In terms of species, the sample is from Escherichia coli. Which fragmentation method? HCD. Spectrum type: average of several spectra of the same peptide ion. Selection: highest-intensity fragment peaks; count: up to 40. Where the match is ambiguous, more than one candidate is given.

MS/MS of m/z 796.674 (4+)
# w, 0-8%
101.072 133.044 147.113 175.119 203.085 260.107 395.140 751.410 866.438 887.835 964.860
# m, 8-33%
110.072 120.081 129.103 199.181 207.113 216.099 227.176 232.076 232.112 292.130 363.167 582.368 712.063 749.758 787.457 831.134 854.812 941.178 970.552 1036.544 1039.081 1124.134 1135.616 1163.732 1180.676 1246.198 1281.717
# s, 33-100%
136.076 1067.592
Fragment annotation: 147.113: y1, 1163.732: y11, 582.368: y11++, 970.552: y18++, 1039.081: y19++, 1067.592: y20++, 712.063: y20+++, 1124.134: y21++, 749.758: y21+++, 1180.676: y22++, 787.457: y22+++, 1246.198: y23++, 831.134: y23+++, 1281.717: y24++, 854.812: y24+++, 887.835: y25+++, 941.178: y26+++, 964.860: y27+++, 292.130: b3, 363.167: b4, 129.103: y1-H2O, 101.072: a2, 199.181: internal-II-CO, 203.085: internal-AM, 227.176: internal-II, 232.076: internal-AC[Carbamidomethyl], 232.112: internal-C[Carbamidomethyl]V-CO, 260.107: internal-C[Carbamidomethyl]V, 395.140: internal-YAC[Carbamidomethyl], 110.072: H immonium, 120.081: F immonium, 133.044: C(cam) immonium, 136.076: Y immonium
Suggested sequence: GAYAC[Carbamidomethyl]VAMIIGHGMVAFRDPNGIRPLVLGK
How sure: 90%
Modifications: carbamidomethylation on C5; Calculated mass: 3182.6668 Da; Backbone bonds with an ion: 12 of 29; Protein match: Amidophosphoribosyltransferase (purF, P0AG16); Stretches of unproven order: G1-Y3, G13-D19, P20-G29